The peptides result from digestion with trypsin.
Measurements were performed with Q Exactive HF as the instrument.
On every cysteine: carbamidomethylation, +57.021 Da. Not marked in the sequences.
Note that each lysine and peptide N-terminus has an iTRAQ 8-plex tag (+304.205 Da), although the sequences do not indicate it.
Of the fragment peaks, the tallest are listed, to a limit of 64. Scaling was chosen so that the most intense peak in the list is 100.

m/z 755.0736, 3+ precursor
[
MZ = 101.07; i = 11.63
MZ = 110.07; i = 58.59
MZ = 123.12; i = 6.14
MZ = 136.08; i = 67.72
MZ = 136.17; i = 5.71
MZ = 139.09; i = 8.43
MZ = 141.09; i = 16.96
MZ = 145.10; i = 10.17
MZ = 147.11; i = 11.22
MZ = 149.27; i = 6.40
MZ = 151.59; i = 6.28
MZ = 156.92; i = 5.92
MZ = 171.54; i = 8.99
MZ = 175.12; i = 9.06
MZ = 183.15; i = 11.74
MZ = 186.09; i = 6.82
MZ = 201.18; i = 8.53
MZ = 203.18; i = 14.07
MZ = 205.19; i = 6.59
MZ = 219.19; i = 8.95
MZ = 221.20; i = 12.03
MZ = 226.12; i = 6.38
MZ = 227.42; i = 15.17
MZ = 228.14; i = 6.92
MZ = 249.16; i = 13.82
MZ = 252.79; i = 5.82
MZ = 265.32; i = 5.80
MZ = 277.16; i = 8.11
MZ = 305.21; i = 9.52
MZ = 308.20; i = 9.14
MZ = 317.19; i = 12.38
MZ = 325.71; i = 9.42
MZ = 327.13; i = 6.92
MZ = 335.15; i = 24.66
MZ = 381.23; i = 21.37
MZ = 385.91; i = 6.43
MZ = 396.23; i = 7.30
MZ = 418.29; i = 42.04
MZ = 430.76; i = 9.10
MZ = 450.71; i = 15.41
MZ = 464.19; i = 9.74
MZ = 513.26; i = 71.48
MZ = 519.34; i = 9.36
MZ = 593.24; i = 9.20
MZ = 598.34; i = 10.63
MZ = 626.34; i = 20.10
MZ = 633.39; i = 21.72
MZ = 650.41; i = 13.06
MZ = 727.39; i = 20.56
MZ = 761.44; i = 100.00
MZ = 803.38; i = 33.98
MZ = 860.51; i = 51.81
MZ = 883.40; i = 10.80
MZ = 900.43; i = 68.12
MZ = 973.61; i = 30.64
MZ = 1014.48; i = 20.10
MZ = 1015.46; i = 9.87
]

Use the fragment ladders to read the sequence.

Precursor m/z = 755.0736, charge = 3+, neutral mass = 2262.199 Da.

Here is the y series, read from the C-terminus and starting from water plus a proton (19.018):
y1 175.12: +156.10 = R
y2 335.15: +160.03 = C(+57.02)
y3 464.19: +129.04 = E
y4 593.24: +129.05 = E
y6 803.38: +210.14 = possibly L/I + P (order not shown)
y7 900.43: +97.05 = P
y8 1014.48: +114.05 = N
Subtracting the last y ion from MH+: 1248.73 = unidentified residues

b-ion series, N-terminus onward, starting at 1.007 (a proton):
b1 418.29: +417.28 = L/I with the terminal +304.21
b2 519.34: +101.05 = T
b3 633.39: +114.05 = N
b4 761.44: +128.05 = Q
b5 860.51: +99.07 = V
b6 973.61: +113.10 = L/I

Given the precursor mass, the b ion at 973.61 and the y ion at 1014.48 break bonds that are 276.12 apart: possibly E + F (order not shown)

Partial sequence: LTNQVL<276.12>NP<210.14>EECR. I and L are not distinguished.

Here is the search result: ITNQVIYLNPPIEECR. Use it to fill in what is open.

YL weighs 276.147, for the gap of 276.12.
PI weighs 210.137, for the gap of 210.14.
The whole peptide comes to 2262.199 Da, against 2262.199 measured.

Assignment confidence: confident, 99%
Fragment ions: 101.07 = immonium Q | 136.08 = immonium Y | 175.12 = y1 | 228.14 = internal-QV | 249.16 = internal-IY-CO | 277.16 = internal-IY | 305.21 = cleaved tag | 308.20 = internal-PPI | 335.15 = y2 | 418.29 = b1 | 450.71 = y7²⁺ | 464.19 = y3 | 519.34 = b2 | 593.24 = y4 | 633.39 = b3 | 761.44 = b4 | 803.38 = y6 | 860.51 = b5 | 883.40 = y7-NH3 | 900.43 = y7 | 973.61 = b6 | 1014.48 = y8